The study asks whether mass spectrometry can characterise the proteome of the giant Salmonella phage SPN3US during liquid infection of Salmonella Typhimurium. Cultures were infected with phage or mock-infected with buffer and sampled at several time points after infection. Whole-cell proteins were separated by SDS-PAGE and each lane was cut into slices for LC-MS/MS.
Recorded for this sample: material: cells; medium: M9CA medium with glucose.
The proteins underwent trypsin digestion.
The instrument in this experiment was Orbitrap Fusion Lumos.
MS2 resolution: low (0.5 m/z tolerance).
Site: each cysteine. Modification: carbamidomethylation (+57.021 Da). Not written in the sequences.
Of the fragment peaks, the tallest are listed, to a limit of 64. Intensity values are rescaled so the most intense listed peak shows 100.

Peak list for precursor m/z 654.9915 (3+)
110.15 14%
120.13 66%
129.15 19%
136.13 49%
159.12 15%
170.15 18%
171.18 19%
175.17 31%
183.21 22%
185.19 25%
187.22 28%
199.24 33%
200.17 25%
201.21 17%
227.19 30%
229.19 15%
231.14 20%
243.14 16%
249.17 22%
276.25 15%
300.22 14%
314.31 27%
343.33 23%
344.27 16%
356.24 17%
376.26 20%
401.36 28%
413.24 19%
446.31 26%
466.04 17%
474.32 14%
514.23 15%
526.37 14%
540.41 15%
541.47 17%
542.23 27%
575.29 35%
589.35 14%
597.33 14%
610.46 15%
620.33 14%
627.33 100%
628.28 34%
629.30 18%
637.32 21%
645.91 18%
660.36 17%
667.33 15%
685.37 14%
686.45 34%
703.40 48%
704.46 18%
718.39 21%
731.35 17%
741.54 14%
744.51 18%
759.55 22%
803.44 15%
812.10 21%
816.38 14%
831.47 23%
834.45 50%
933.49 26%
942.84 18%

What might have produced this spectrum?
TGIMADEIAQVMQESLAR 0.99

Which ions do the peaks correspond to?
y1 175.17, y4 446.31, y5 575.29, y6 703.40, y7 834.45, y8 933.49, b2 159.12, b5 474.32, b6 589.35, b7 718.39, b8 831.47, b14++ 759.55, y2-NH3 229.19, y6-H2O 685.37, y7-H2O 816.38, y6 M+1 704.46